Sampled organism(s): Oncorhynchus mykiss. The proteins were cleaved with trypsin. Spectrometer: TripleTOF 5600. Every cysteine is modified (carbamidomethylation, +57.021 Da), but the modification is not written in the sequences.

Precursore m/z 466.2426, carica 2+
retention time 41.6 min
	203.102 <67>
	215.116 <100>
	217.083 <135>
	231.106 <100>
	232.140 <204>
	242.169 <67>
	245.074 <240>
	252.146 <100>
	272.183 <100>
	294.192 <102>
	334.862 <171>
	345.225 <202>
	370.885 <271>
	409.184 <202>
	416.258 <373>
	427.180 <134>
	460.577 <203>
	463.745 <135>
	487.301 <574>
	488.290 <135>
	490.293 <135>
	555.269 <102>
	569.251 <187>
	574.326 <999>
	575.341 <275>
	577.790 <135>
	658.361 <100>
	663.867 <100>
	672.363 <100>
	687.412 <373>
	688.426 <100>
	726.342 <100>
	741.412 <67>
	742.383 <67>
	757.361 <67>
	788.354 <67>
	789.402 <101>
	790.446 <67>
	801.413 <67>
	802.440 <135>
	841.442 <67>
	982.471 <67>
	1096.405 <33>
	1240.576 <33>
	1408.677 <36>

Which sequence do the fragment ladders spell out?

With a charge of 2+, the precursor at m/z 466.2426 amounts to 930.471 Da as a neutral molecule.

Starting from water plus a proton (19.018), the y series reads from the C-terminus:
y2 232.140: +213.122 = a gap that fits G + R, or N + V (order open)
y3 345.225: +113.085 = L/I
y4 416.258: +71.033 = A
y5 487.301: +71.043 = A
y6 574.326: +87.025 = S
y7 687.412: +113.086 = L/I
y8 802.440: +115.028 = D
Gap from the last y ion to MH+: 129.04 = E

Reading from the N-terminal end, the b series starts at a proton (1.007):
b2 245.074: +244.067 = a gap that fits D + E (order open)
b ion 757.361: +512.287 = an open gap
The gap from the last b ion to the whole peptide (MH+, less water) is 156.11, which corresponds to R

Joining the ladders at b 757.361 and y 232.140: 57.02 = G

The peptide that matches is EDLSAALGR, with a calculated mass of 930.477 Da. The masses do not tell L from I, so that choice is not read from the ladders.

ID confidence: probable, 90%
Ion assignments: y2-NH3 = 215.12, a2 = 217.08, y2 = 232.14, b2 = 245.07, y3 = 345.23, y4 = 416.26, b4-H2O = 427.18, y5 = 487.30, b6-H2O = 569.25, y6 = 574.33, y7 = 687.41, b8 = 757.36, y8 = 802.44